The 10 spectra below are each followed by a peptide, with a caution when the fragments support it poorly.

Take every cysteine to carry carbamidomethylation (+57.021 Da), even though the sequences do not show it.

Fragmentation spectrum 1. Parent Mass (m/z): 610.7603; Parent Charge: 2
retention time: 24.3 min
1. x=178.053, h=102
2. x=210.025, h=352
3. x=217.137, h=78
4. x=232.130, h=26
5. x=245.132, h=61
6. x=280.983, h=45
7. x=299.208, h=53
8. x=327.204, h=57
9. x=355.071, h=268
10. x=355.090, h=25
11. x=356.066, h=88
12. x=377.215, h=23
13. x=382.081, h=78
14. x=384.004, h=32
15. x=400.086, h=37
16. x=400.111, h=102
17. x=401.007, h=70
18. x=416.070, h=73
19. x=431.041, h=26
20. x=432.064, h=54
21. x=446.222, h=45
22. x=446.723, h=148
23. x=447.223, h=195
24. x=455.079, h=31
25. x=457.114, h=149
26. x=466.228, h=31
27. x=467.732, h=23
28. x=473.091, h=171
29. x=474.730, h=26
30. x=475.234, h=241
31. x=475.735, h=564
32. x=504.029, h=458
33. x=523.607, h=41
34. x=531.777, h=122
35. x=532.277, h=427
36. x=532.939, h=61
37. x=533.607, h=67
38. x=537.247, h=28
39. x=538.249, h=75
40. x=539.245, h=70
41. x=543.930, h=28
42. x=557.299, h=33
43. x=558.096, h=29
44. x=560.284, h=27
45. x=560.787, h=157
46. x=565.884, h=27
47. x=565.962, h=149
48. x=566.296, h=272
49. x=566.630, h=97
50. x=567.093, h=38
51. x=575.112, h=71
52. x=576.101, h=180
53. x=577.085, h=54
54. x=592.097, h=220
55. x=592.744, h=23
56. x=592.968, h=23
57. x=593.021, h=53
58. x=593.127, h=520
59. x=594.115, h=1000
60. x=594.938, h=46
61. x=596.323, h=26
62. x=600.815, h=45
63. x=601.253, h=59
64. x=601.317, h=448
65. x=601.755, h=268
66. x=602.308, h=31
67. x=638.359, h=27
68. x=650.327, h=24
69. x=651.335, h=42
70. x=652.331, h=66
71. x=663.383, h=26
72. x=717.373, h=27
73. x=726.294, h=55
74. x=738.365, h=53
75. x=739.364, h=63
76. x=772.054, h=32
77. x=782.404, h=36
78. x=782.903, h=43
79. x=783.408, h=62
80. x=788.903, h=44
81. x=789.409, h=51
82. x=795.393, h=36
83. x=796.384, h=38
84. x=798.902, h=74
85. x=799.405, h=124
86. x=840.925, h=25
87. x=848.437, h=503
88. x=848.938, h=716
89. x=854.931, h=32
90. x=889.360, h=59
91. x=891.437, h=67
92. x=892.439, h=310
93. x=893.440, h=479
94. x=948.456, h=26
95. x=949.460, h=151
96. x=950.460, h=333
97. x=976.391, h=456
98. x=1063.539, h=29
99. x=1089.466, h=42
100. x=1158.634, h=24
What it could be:
#1 MLSYDYDADK, probability 45%
#2 none of these, probability 55%
Marked peaks:
ion	m/z
y8	976.391
parent-H2O 2+	601.755
a2	217.137
b2	245.132
y7	889.360
y6	726.294
y9	1089.466

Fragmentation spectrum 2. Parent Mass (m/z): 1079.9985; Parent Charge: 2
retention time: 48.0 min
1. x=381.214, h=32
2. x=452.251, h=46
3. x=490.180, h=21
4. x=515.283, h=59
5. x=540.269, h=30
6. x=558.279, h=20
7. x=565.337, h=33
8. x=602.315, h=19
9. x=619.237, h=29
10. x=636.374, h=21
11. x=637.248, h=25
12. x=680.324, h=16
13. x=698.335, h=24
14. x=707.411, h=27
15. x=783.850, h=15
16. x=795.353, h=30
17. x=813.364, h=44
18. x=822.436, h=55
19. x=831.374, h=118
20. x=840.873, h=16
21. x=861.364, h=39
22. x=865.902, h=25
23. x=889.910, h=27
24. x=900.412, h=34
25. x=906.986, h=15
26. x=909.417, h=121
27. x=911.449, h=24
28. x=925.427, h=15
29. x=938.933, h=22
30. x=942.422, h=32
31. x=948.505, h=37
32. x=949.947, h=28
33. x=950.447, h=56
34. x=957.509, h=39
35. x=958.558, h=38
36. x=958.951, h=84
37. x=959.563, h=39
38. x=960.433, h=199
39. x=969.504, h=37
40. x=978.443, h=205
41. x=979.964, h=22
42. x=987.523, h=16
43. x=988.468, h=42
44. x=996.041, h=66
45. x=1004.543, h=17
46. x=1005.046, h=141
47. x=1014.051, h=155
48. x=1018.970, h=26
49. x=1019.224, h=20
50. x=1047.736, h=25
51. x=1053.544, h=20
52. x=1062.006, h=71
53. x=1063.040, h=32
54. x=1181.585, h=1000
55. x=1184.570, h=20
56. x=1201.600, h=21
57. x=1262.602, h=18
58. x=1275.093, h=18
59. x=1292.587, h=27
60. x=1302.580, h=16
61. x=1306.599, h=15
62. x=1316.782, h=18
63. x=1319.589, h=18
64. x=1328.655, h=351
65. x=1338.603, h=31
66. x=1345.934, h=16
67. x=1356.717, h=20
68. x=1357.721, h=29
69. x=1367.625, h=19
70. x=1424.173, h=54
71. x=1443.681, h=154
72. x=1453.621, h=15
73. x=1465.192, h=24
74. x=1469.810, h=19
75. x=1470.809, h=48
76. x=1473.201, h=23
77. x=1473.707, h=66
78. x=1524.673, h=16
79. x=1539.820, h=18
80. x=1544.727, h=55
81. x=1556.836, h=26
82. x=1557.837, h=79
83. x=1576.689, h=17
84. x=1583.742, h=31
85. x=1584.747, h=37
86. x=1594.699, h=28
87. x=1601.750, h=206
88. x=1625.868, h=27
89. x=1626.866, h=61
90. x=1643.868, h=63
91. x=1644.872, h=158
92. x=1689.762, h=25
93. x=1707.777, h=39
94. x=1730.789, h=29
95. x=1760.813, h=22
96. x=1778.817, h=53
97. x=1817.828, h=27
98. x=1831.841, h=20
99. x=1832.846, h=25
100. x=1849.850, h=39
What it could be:
#1 EIVSEGTDFPDFDAALAACK at M+3, probability 80%
#2 none of these, probability 20%
Marked peaks:
ion	m/z
b9	978.443
b9-H2O	960.433
b8	831.374
a9	950.447
b17	1778.817
b8-H2O	813.364
b16	1707.777
b18	1849.850
b5-H2O	540.269
b15	1594.699
b16-H2O	1689.762
b18-H2O isotope	1832.846
b7-H2O	698.335
b17-H2O	1760.813
b18-H2O	1831.841
b5	558.279
b12-H2O	1319.589
b15-H2O	1576.689
y14-NH3	1524.673

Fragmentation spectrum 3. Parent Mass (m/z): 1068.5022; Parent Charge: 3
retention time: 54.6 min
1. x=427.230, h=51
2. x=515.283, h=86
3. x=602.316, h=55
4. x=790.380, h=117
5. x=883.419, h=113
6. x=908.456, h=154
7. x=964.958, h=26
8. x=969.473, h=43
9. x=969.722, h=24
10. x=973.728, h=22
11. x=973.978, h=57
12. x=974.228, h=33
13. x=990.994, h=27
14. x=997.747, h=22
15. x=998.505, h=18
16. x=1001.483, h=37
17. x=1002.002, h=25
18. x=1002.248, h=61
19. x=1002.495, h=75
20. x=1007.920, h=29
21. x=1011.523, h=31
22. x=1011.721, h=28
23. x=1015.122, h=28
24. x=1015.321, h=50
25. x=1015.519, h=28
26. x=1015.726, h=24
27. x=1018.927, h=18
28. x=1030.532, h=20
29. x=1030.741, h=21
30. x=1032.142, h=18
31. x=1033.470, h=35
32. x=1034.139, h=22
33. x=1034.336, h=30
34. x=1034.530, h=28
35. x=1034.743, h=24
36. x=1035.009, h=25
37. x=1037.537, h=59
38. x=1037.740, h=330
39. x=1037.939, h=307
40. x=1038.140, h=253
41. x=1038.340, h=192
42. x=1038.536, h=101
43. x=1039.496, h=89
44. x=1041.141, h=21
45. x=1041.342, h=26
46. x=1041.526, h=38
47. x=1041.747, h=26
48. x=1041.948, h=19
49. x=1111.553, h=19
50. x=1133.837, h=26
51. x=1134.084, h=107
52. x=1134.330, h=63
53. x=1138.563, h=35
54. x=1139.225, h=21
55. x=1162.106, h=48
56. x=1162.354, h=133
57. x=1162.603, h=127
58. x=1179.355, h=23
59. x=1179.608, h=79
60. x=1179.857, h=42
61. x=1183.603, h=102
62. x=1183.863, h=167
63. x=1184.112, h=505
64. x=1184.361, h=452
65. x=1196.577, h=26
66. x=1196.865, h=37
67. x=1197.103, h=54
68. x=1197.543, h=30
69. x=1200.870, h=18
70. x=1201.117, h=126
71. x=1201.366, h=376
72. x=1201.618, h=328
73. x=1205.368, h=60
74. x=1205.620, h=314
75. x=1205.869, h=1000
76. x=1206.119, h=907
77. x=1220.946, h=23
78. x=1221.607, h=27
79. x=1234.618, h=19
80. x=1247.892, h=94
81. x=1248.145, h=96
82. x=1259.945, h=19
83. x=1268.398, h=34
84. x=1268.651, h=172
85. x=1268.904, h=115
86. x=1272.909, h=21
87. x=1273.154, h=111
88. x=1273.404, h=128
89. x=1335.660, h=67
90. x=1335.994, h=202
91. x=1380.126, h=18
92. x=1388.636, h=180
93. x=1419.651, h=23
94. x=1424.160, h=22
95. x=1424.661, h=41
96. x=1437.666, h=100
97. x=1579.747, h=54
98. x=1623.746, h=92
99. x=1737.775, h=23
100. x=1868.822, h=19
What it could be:
#1 NQLAPGTEGGFTTYWPTNEVMPIFDAAM[Oxidation]K at M+1, probability 75%
#2 NQLAPGTEGGFTTYWPTNEVM[Oxidation]PIFDAAMK at M+1, probability 10%
#3 none of these, probability 15%
Same sequence; the site is what is uncertain.
Marked peaks, assuming the first:
ion	m/z
y25 2+	1388.636
y8	908.456
y14 2+	790.380
y15 2+	883.419
b14	1437.666
b15	1623.746
y9	1039.496
y14	1579.747
b4	427.230
y26 2+ isotope	1424.661
y10	1138.563
y16 2+	964.958
b14-H2O	1419.651
y26 2+	1424.160
y25-NH3 2+	1380.126

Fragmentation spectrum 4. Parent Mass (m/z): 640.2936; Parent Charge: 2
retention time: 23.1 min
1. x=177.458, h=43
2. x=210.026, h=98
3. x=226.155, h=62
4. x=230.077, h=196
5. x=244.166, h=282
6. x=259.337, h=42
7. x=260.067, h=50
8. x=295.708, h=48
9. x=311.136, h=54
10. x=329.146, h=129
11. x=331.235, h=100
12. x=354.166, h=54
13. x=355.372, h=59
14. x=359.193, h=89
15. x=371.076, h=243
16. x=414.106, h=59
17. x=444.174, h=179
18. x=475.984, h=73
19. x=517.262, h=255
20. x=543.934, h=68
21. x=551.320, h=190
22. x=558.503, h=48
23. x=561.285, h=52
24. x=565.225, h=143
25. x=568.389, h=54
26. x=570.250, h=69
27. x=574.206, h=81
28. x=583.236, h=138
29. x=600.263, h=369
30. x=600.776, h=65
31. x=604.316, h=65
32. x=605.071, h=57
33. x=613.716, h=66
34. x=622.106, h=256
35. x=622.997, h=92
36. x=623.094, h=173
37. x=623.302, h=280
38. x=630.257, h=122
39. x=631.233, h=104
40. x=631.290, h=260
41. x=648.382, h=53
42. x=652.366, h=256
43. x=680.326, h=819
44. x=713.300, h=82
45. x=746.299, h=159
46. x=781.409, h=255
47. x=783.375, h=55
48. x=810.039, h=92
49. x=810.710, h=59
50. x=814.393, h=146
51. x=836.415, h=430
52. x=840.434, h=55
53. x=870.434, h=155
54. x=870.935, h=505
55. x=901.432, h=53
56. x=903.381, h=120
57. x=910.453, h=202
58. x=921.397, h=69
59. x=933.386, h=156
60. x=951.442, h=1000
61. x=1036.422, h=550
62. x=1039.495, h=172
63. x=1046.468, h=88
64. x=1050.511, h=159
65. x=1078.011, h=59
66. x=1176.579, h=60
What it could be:
#1 NN[Deamidated]VDGVYSADPK, probability 70%
#2 N[Deamidated]NVDGVYSADPK, probability 30%
Same sequence; the site is what is uncertain.
Marked peaks, assuming the first:
ion	m/z
y9	951.442
y6	680.326
b10	1036.422
y8	836.415
b6	600.263
y2	244.166
parent-H2O 2+	631.290
y5	517.262
b2	230.077
b4	444.174
y10	1050.511
b7-NH3	746.299
b6-NH3	583.236
b3	329.146
b9-H2O	903.381
y3	359.193
b9	921.397
y2-H2O	226.155
b3-H2O	311.136

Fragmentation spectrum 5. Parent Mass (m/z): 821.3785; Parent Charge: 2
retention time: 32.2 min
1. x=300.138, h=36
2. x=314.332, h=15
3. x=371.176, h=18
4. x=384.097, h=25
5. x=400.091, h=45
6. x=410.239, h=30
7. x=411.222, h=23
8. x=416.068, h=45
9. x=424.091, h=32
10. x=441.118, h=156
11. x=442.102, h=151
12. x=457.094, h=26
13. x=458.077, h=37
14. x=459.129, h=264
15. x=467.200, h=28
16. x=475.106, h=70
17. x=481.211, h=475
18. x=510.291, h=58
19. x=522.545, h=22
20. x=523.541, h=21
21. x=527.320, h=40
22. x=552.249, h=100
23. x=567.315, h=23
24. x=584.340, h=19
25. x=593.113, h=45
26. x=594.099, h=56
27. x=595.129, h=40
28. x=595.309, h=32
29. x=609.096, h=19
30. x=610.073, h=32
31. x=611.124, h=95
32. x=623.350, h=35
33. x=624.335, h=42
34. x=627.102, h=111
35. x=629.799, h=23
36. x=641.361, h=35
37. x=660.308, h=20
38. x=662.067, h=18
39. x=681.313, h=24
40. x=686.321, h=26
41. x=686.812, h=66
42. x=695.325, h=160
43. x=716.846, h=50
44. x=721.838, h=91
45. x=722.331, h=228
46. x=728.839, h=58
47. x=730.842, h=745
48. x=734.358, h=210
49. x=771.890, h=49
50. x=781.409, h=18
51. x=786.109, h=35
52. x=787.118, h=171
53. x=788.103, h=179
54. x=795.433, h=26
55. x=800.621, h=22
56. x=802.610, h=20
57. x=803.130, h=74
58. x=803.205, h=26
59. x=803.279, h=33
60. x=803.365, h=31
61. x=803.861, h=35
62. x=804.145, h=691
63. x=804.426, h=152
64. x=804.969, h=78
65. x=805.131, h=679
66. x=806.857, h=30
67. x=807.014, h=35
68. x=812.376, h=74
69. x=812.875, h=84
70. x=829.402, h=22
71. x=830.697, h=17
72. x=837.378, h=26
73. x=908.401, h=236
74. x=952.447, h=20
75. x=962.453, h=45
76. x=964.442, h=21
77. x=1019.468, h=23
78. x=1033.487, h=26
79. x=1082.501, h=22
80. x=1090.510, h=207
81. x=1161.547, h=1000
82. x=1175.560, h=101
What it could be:
#1 ANSGHPGLPMGAAPMAY, probability 99%
Mods: none | Molecular formula: C71H108N20O21S2 | Monoisotopic mass: 1640.7439 Da | Backbone bonds with an ion: 10 of 16 | Order taken from the database: A1-N2, S3-H5, P6-L8, P9-M10
Marked peaks:
ion	m/z
b13	1161.547
b16 2+	730.842
y4	481.211
y9	908.401
b16-NH3 2+	722.331
b8	734.358
b12	1090.510
b15 2+	695.325
y12	1175.560
y5	552.249
b16-H2O 2+	721.838
parent-H2O 2+ isotope	812.875
parent-H2O 2+	812.376
b15-NH3 2+	686.812
y15 2+	728.839
b10	962.453
int APM	300.138
b5	467.200
b15-H2O 2+	686.321
b11	1019.468
b14 2+	629.799
int AAPM	371.176

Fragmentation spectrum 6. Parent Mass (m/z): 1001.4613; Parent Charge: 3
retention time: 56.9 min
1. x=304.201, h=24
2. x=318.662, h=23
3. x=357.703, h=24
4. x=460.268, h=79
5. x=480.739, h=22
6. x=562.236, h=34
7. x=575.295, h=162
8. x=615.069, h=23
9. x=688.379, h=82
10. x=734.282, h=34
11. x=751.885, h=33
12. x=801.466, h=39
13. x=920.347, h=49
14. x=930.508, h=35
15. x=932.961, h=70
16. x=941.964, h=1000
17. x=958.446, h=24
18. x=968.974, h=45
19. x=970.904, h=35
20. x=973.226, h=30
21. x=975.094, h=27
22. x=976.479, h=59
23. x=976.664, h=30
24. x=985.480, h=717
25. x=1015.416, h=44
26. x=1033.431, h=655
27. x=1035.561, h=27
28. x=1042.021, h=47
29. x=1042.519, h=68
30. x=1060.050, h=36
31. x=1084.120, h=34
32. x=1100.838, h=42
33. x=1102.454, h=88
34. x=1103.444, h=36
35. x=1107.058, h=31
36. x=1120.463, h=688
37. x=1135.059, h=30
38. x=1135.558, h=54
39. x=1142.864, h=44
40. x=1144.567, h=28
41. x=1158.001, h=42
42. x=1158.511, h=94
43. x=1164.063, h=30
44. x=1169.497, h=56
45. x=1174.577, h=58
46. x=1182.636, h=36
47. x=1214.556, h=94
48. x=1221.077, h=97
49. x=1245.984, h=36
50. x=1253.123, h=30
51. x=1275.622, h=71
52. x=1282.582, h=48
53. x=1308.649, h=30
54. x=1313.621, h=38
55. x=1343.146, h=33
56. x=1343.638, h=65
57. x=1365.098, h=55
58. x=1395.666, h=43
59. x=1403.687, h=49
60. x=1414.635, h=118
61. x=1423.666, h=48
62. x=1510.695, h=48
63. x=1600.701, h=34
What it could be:
#1 AMDPFN[Deamidated]GGEISPGPEVQTDEEILDWVR, probability 90%
Mods: deamidation on N6 | Molecular formula: C131H196N32O47S | Monoisotopic mass: 3001.3651 Da | Backbone bonds with an ion: 15 of 26 | Order taken from the database: A1-D3, P4-F5, N6-G7, G8-E9, P12-E15, D19-E20, W25-R27
Marked peaks:
ion	m/z
y16 2+	941.964
y17 2+	985.480
b11	1120.463
b10	1033.431
y4	575.295
y22 2+	1221.077
b11-H2O	1102.454
y5	688.379
y3	460.268
y10	1275.622
y16-H2O 2+	932.961
y8-NH3	1042.519
y24 2+ isotope	1343.638
y17-H2O 2+	976.479
y9	1174.577
y20 2+ isotope	1135.558
y11	1403.687
b9	920.347
y18 2+	1042.021
b10-H2O	1015.416
y6	801.466
b11-NH3	1103.444
y7	930.508
b7	734.282
b5	562.236
y24 2+	1343.146
y12 2+	751.885
y20 2+	1135.059

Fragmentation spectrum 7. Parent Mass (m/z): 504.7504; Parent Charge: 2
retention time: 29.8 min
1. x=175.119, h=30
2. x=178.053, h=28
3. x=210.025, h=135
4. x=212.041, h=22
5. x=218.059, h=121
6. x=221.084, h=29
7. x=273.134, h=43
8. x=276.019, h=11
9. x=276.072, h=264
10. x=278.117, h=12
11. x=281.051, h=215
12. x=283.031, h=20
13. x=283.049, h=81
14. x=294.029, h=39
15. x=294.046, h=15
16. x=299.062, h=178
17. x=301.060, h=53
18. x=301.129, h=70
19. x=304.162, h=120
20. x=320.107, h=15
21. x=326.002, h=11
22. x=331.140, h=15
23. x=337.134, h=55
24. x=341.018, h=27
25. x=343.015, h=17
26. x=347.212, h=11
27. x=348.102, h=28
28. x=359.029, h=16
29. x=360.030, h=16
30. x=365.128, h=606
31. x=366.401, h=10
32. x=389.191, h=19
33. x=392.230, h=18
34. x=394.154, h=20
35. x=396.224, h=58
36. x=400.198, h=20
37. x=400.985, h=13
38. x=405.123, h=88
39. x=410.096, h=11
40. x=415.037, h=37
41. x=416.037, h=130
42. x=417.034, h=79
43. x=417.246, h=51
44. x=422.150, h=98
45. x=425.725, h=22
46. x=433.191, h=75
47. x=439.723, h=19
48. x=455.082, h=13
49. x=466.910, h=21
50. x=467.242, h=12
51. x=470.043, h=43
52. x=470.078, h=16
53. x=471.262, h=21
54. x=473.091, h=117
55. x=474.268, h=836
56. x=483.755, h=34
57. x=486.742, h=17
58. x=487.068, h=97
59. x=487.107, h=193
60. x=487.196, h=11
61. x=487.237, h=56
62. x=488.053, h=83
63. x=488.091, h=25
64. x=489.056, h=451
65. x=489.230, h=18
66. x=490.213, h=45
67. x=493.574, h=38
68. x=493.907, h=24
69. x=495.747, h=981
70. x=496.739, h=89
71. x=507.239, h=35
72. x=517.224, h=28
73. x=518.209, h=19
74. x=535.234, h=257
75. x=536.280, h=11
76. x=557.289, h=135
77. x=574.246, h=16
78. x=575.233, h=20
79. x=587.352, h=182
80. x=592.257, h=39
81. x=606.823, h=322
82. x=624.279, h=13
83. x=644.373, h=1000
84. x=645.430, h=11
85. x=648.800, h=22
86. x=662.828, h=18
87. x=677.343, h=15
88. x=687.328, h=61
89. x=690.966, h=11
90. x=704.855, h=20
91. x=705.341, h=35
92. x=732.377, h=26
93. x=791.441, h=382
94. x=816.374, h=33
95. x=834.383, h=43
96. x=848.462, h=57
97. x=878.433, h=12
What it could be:
#1 CGFGLGLER, probability 99%
Mods: only the fixed ones | Molecular formula: C43H69N13O13S | Monoisotopic mass: 1007.4859 Da | Backbone bonds with an ion: 8 of 8 | Order taken from the database: none
Marked peaks:
ion	m/z
y6	644.373
parent-H2O 2+	495.747
y4	474.268
b3	365.128
y7	791.441
b5	535.234
y5	587.352
b2	218.059
y2	304.162
b4	422.150
b7-H2O	687.328
y7 2+	396.224
y8	848.462
a3	337.134
y3	417.246
b8	834.383
b6	592.257
a5	507.239
b7	705.341
b8-H2O	816.374
y1	175.119
b5-H2O	517.224
a4	394.154
b6-H2O	574.246
a7	677.343

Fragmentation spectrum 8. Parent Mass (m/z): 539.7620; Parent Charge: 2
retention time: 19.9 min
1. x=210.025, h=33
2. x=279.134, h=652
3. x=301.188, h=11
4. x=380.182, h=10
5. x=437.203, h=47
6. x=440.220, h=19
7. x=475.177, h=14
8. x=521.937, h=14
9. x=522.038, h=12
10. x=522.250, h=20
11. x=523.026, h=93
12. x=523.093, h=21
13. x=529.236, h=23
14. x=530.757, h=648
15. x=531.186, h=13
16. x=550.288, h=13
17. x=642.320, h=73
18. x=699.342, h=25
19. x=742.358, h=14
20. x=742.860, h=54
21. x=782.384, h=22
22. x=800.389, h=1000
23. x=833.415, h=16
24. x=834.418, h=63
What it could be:
#1 RQDEIGTPY, probability 98%
Mods: none | Molecular formula: C46H71N13O17 | Monoisotopic mass: 1077.5091 Da | Backbone bonds with an ion: 4 of 8 | Order taken from the database: R1-E4, P8-Y9
Marked peaks:
ion	m/z
b7	800.389
y2	279.134
parent-H2O 2+	530.757
b5	642.320
y4	437.203
b6	699.342
b4	529.236
b7-H2O	782.384
b8-H2O 2+	440.220
y5	550.288
y3	380.182

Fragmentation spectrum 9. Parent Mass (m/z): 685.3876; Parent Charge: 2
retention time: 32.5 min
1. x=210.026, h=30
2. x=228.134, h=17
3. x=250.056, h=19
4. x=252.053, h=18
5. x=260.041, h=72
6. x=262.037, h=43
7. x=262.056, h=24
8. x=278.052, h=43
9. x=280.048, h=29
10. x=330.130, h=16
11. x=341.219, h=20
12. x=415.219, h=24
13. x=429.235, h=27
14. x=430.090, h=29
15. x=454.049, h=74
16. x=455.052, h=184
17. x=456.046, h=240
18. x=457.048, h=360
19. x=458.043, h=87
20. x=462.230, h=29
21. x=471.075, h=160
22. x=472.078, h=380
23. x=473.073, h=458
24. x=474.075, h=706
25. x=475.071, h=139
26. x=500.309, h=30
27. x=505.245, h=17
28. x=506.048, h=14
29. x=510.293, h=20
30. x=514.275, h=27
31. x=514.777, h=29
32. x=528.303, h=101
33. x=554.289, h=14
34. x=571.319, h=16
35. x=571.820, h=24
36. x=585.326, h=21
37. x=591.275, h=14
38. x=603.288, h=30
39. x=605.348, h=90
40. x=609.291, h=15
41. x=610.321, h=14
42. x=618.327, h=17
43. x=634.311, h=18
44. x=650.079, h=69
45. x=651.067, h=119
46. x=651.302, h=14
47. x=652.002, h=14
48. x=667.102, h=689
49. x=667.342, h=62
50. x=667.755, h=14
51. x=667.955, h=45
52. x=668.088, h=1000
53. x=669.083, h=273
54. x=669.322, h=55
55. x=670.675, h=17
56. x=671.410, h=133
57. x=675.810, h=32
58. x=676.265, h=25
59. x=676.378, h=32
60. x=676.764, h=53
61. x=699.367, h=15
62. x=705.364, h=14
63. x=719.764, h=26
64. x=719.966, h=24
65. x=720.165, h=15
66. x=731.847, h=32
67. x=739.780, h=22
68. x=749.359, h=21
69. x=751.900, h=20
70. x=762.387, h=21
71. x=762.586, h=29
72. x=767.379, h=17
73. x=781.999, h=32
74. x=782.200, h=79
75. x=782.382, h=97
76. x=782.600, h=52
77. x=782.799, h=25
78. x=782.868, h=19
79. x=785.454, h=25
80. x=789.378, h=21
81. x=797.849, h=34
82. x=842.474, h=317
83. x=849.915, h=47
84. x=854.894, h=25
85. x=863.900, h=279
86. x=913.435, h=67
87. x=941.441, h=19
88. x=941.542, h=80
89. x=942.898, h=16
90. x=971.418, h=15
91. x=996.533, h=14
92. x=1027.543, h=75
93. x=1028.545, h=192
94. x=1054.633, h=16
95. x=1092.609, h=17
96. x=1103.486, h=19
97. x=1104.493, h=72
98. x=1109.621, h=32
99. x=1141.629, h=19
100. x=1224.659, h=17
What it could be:
#1 LSDLVGNPSLLNK, probability 85%
#2 none of these, probability 15%
Mods: none | Molecular formula: C60H104N16O20 | Monoisotopic mass: 1368.7613 Da | Backbone bonds with an ion: 7 of 12 | Order taken from the database: L1-D3, P8-L10, N12-K13
Marked peaks:
ion	m/z
y8	842.474
y6	671.410
b5	528.303
y9	941.542
parent-H2O 2+	676.378
b11	1109.621
a5	500.309
b4	429.235
y7	785.454
b6	585.326
b5-H2O	510.293
y10	1054.633
b7	699.367
b10	996.533

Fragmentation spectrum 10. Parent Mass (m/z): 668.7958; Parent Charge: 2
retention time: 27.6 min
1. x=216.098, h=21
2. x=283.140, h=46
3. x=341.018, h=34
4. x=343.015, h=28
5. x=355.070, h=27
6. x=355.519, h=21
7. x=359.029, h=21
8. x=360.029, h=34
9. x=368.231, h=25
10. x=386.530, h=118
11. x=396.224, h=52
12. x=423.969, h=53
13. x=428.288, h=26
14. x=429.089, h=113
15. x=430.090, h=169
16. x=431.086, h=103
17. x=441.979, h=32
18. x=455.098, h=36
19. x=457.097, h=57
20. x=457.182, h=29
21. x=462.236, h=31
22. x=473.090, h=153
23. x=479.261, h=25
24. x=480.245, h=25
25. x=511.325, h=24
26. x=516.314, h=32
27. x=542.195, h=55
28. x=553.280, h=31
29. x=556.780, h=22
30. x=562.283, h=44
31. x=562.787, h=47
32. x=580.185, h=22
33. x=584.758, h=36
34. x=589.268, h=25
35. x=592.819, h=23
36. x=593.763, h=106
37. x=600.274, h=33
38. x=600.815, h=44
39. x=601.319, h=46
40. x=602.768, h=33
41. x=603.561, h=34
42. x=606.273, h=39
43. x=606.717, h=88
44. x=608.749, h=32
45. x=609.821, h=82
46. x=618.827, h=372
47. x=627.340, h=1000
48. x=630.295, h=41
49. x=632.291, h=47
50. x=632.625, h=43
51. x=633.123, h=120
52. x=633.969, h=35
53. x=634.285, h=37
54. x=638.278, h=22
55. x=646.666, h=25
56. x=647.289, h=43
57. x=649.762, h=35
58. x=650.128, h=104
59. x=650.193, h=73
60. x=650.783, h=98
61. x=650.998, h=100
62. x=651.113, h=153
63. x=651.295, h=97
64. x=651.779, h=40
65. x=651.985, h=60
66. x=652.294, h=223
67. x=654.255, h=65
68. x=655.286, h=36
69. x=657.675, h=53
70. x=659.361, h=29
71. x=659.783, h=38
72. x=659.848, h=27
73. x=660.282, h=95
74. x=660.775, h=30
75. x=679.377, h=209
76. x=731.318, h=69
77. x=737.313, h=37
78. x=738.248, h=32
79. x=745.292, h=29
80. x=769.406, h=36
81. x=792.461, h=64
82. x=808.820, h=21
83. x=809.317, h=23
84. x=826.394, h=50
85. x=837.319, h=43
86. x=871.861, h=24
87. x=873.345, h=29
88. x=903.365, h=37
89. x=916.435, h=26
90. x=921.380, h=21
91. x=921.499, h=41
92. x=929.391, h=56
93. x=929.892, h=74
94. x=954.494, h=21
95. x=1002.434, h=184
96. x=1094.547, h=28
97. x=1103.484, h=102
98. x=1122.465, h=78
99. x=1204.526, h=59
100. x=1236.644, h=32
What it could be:
#1 FHTDVMGDVTTN, probability 75%
#2 none of these, probability 25%
Marked peaks:
ion	m/z
b9	1002.434
b11-H2O 2+	593.763
b10	1103.484
parent-NH3 2+	660.282
b6	731.318
b11	1204.526
y6	606.273
parent-H2O 2+	659.783
b8	903.365
y7	737.313
b5	600.274
b11 2+	602.768
y2-H2O	216.098

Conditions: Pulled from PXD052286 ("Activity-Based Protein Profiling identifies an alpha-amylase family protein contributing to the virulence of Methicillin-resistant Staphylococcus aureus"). Sample source (organism): Staphylococcus aureus. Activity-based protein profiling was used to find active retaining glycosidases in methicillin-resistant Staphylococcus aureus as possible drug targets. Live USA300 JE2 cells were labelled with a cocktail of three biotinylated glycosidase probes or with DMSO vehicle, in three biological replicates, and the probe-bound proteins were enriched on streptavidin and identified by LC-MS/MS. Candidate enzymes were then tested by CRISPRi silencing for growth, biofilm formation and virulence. The sample: strain: USA300 JE2; material: cells; medium: tryptic soy agar with 100 mM MgCl2; time: 24 h growth; extract: streptavidin enrichment of probe-labelled proteins. Peptides were produced with trypsin as the protease. Mass spectrometer LTQ Orbitrap, fragmentation CID.